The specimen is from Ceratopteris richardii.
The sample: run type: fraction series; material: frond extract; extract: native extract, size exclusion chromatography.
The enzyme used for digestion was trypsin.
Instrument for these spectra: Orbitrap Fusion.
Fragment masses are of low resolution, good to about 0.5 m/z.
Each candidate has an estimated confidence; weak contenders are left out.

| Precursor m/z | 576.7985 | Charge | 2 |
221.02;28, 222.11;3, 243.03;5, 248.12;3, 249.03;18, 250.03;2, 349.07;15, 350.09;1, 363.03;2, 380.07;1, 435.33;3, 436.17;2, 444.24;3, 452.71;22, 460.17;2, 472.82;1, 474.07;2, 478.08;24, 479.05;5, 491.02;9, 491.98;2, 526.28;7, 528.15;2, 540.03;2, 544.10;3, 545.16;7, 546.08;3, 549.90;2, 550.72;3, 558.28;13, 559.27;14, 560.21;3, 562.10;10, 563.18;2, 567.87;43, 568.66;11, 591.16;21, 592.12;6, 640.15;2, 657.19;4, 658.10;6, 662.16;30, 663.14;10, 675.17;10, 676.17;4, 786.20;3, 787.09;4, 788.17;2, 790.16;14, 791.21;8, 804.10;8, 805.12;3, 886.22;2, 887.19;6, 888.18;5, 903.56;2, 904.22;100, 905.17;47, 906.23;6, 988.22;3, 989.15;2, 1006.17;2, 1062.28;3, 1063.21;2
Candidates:
  TFNQALETTK - 99%
Modified residues: none; Theoretical neutral mass: 1151.5823 Da; Matched intensity: 75%; Bonds covered: 9 of 9; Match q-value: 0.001; Protein: Phosphoglycerate kinase (KP509_10G078900, A0A8T2TYZ2); Location: 401-410; Neutral mass: 1151.582 Da
Peak labels: y8 (904.22) | parent-H2O^2+ (567.87) | y6 (662.16) | a2 (221.02) | y4 (478.08) | y8^2+ (452.71) | y5 (591.16) | b2 (249.03) | y3 (349.07) | y7 (790.16) | y6 iso1 (663.14) | b5 (562.10) | b6 (675.17) | b4 (491.02) | y7 iso1 (791.21) | b7 (804.10) | b5-NH3 (545.16) | y9^2+ (526.28) | b6-NH3 (658.10) | y5 iso1 (592.12) | y4 iso1 (479.05) | b6-H2O (657.19) | b6 iso1 (676.17) | b7-NH3 (787.09) | b7-H2O (786.20) | b7 iso1 (805.12) | y2 (248.12) | b5-H2O (544.10) | b5-NH3 iso1 (546.08) | b9-H2O (988.22) | b4 iso1 (491.98) | b3 (363.03) | b5 iso1 (563.18) | b4-NH3 (474.07) | b9 (1006.17) | b7-NH3 iso1 (788.17) | y3 iso1 (350.09)